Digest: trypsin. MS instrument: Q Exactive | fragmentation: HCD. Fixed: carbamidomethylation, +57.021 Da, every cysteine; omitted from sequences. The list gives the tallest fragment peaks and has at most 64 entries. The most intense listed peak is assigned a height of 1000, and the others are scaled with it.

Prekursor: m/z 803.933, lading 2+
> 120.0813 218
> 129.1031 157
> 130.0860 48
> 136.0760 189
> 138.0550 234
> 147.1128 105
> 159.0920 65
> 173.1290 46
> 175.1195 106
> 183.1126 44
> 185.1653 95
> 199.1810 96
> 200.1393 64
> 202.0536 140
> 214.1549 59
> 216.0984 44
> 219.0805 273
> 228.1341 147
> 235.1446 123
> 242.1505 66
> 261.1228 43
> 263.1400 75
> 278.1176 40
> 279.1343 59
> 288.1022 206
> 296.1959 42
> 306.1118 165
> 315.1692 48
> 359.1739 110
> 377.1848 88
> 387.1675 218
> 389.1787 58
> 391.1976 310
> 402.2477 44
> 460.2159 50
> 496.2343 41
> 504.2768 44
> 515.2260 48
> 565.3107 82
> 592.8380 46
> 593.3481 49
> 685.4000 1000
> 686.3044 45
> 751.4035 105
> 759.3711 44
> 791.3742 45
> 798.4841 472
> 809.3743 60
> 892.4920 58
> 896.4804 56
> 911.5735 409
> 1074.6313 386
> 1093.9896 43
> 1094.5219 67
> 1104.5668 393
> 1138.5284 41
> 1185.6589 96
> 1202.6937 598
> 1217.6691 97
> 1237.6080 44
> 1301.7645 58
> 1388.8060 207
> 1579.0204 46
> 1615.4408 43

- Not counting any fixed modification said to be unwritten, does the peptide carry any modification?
  Yes, the following: oxidation on M2.

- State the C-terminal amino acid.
  Arginine (R)

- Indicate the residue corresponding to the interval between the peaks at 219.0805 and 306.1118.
  For a gap of 87.0313, the match is serine (S), with residue mass 87.0320.

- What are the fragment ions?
  136.08	Y immonium
175.12	y1
200.14	internal VQ-CO
219.08	b2
228.13	internal VQ
278.12	a3
288.10	b3-H2O
306.11	b3
315.17	internal SVQ
387.17	b4-H2O
391.20	internal VQY
515.23	b5-H2O
592.84	y10-H2O^2
685.40	y6
791.37	b7-H2O
798.48	y7
911.57	y8
1074.63	y9
1185.66	y10-NH3
1202.69	y10
1301.76	y11
1388.81	y12

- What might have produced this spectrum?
  AM[Oxidation]SVQYLLPNSVIR
Estimated probability: 0.99